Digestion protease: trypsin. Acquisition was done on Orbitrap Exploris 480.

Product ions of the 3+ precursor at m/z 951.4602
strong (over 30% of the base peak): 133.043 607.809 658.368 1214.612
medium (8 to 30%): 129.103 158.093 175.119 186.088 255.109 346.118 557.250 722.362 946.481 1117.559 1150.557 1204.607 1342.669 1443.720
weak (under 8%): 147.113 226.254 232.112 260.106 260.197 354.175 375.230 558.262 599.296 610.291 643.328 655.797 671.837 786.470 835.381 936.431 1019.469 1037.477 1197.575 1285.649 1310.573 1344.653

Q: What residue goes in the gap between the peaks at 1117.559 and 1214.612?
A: Subtraction gives 97.053, which matches the residue mass of proline (P) (97.053).

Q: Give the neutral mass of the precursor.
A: 2851.359 Da; that is (m/z − 1.00728) times 3.

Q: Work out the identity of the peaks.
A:
175.119  y1
658.368  y5
786.470  y6
1117.559  y9
1214.612  y10
607.809  y10(2+)
1285.649  y11
643.328  y11(2+)
1342.669  y12
671.837  y12(2+)
1443.720  y13
722.362  y13(2+)
1204.607  y21(2+)
186.088  b2
346.118  b3
835.381  b7
936.431  b8
1037.477  b9
1150.557  b10
655.797  b11(2+)
1197.575  y10-17
599.296  y10-17(2+)
1019.469  b9-18
158.093  a2
232.112  C[Carbamidomethyl]V-28 internal
260.106  C[Carbamidomethyl]V internal
557.250  PGNC[Carbamidomethyl]K internal
133.043  imm C(cam)

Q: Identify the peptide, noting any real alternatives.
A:
  NAC[Carbamidomethyl]VDKFTTLC[Carbamidomethyl]VTGAPGNC[Carbamidomethyl]KPWSLR, probability 99%

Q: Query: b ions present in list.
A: b2, b3, b7, b8, b9, b10 and b11.